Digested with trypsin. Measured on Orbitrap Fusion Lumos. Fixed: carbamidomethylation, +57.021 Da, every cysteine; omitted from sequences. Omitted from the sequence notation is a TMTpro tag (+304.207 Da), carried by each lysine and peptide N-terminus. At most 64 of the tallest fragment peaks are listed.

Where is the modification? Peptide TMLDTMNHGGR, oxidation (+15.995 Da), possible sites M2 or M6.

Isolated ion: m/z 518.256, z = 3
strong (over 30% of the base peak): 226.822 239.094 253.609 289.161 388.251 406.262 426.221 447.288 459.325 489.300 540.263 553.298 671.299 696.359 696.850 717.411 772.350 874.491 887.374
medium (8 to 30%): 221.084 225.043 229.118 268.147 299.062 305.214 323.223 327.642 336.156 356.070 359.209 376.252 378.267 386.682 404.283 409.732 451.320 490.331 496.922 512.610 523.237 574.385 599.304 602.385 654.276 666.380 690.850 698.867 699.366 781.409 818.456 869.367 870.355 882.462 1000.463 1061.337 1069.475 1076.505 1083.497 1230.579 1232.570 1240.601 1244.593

M2 carries the modification: TM(ox)LDTMNHGGR. ion(s): b2 at 553.298, y7 at 772.350 and y8 at 887.374 | fits: M2 | does not fit: M6.

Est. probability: 0.99
Assigned peaks: y3 (289.161) | y4 (426.221) | y5 (540.263) | y6 (671.299) | y6^2 (336.156) | y7 (772.350) | y7^2 (386.682) | y8 (887.374) | y9 (1000.463) | b1 (406.262) | b2 (553.298) | b3 (666.380) | b4 (781.409) | b5 (882.462) | y5-NH3 (523.237) | y6-NH3 (654.276) | y6-NH3^2 (327.642) | y8-H2O (869.367) | y8-NH3 (870.355) | y10-CH4SO (1083.497) | b2-CH4SO (489.300) | b3-CH4SO (602.385) | b4-CH4SO (717.411) | b5-CH4SO (818.456) | a1 (378.267) | prec-CH4SO^3 (496.922) | int. LD (229.118) | whole tag (305.214)